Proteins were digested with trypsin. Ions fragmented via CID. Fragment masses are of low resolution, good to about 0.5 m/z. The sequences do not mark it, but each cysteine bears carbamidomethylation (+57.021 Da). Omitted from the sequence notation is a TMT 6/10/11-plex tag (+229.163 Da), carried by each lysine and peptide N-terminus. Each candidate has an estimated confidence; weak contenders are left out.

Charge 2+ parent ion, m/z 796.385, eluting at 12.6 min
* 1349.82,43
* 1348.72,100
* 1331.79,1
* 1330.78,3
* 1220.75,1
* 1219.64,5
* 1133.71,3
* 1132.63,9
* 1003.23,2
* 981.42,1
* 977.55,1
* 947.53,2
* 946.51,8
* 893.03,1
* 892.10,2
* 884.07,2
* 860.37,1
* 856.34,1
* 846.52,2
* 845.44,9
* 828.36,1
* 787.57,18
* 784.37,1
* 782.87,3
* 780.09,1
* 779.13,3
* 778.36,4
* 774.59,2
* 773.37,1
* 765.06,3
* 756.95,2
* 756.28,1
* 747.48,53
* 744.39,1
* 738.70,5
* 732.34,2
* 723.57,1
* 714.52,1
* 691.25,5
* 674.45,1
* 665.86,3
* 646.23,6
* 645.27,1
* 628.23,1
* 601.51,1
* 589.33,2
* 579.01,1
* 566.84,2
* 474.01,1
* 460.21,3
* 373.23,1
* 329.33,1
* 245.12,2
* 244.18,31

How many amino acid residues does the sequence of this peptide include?
A total of 13 residues.

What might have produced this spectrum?
VDNSSLTGESEPQ - 99%

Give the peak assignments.
1348.72: b11+ | 747.48: y7+ | 1349.82: b11+ M+1 | 244.18: y2+ | 787.57: prec-H2O++ | 1132.63: b9+ | 845.44: b6+ | 946.51: b7+ | 646.23: y6+ | 1219.64: b10+ | 460.21: y4+ | 1133.71: b9+ M+1 | 1330.78: b11-H2O+ | 846.52: b6+ M+1 | 589.33: y5+ | 1220.75: b10+ M+1 | 373.23: y3+ | 1331.79: b11-H2O+ M+1

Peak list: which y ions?
y2, y3, y4, y5, y6 and y7.

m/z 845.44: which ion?
m/z 845.44, ion b6+, the first 6 residues (VDNSSL), charge 1+.

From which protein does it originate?
Sodium/potassium-transporting ATPase subunit alpha-1 (ATP1A1, P05023), residues 213 to 225 (other genes whose proteins hold it: 5).